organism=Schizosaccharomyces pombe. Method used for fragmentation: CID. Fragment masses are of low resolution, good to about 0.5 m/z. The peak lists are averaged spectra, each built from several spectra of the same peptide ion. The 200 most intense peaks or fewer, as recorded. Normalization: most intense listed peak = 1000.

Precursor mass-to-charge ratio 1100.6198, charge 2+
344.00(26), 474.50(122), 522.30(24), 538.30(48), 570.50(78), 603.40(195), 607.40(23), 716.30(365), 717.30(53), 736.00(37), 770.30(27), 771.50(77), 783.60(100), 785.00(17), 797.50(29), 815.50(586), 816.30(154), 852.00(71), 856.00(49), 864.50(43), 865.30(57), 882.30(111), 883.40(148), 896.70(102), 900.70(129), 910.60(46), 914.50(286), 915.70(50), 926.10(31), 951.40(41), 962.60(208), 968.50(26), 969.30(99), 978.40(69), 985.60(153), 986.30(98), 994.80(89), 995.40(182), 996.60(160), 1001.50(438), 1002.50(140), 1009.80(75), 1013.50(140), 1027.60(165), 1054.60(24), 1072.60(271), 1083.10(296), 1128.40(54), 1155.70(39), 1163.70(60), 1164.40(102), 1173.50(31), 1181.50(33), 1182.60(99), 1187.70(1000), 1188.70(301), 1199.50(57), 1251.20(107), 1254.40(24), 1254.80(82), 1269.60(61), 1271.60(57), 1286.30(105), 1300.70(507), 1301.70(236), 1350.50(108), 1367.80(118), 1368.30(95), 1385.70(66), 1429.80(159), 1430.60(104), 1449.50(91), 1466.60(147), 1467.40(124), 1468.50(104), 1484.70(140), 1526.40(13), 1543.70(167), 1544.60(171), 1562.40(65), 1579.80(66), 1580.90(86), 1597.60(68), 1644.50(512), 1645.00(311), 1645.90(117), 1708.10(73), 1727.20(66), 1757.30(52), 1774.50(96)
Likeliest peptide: LVTLETNEIDASVVIETLLK [99%]
Elemental formula: C98H170N22O34 | Monoisotopic mass: 2199.2250 Da | Share of listed intensity explained: 63% | From protein: U1 snRNP-associated protein usp108 (usp108, Q09848) | Stretches of unproven order: L1-V2, T3-E5, T17-K20
Fragment assignments: 474.50 y4; 538.30 b5-H2O; 603.40 y5; 716.30 y6; 717.30 y6 M+1; 771.50 b7; 797.50 y7-H2O; 815.50 y7; 882.30 b8-H2O; 883.40 b8-NH3; 914.50 y8; 985.60 a9 or y18-H2O 2+; 994.80 y18 2+; 995.40 b9-H2O; 1001.50 y9; 1002.50 y9 M+1; 1013.50 b9; 1054.60 y10-H2O; 1072.60 y10; 1128.40 b10; 1181.50 b11-H2O; 1182.60 b11-NH3; 1187.70 y11; 1188.70 y11 M+1; 1199.50 b11; 1269.60 b12-NH3; 1300.70 y12; 1301.70 y12 M+1; 1385.70 b13; 1429.80 y13; 1466.60 b14-H2O; 1467.40 b14-H2O M+1; 1484.70 b14; 1543.70 y14; 1544.60 y14 M+1; 1579.80 b15-H2O; 1580.90 b15-NH3; 1644.50 y15